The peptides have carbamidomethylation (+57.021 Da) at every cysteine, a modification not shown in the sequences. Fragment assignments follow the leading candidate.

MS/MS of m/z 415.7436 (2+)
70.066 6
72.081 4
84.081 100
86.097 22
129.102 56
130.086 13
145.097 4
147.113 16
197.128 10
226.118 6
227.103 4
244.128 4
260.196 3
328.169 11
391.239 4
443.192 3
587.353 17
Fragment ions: P immonium at 70.07 | V immonium at 72.08 | K-17 immonium at 84.08 | L/I immonium at 86.10 | y_1-18 at 129.10 | y_1-17 at 130.09 | y_1 at 147.11 | b_2-18 at 226.12 | b_2-17 at 227.10 | b_2 at 244.13 | y_2 at 260.20 | int. PVM at 328.17 | y_3 at 391.24 | int. DPVM at 443.19 | y_5 at 587.35
Matches: {"KDPVMLK": 0.99}
Theoretical neutral mass: 829.4732 Da
Error: -0.6 ppm
Backbone bonds with an ion: 4 of 6
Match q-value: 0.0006
Order not shown by the fragments: K1-D2, P3-V4

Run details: Material from Hemiscolopendra marginata was analysed. The enzyme used for digestion was trypsin. Acquired on Q Exactive.